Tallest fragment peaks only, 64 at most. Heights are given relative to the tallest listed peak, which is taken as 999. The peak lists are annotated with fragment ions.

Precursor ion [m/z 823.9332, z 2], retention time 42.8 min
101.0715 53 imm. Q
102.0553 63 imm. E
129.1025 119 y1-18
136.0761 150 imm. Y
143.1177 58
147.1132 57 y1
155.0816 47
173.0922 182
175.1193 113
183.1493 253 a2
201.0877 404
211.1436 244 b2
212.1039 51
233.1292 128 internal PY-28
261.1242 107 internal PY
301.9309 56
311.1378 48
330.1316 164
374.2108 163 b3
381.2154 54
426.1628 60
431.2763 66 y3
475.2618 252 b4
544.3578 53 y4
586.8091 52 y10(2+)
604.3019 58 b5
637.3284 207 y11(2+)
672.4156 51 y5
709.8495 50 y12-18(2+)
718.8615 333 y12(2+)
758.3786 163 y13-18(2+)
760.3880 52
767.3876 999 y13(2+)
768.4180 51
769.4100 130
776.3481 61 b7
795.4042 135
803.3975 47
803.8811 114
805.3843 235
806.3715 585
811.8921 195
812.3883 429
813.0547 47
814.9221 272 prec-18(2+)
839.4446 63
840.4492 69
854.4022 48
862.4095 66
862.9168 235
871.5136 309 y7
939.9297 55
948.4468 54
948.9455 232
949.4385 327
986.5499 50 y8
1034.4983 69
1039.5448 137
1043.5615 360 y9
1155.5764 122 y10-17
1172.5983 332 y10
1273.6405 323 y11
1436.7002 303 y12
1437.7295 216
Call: LPYTEGDAQQLQRK 99%
PTMs: none
Chemical formula: C71H115N21O24
Explained intensity: 54%
Cleavages seen: 11 of 13
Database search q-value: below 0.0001
From protein: Rap1 GTPase-activating protein 1 (Rap1gap, A2ALS5)
Precursor neutral mass: 1645.852 Da
Stretches of unproven order: A8-Q9, Q12-R13

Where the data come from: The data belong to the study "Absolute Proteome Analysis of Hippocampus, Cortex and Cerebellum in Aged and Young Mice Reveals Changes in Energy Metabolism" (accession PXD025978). Biological source: Mus musculus. Experimental condition: strain: C57BL/10J; extract: SDS lysate, MED FASP LysC and trypsin digest. Protein cleavage by trypsin. The mass spectrometer used was Q Exactive HF, with HCD as the fragmentation method.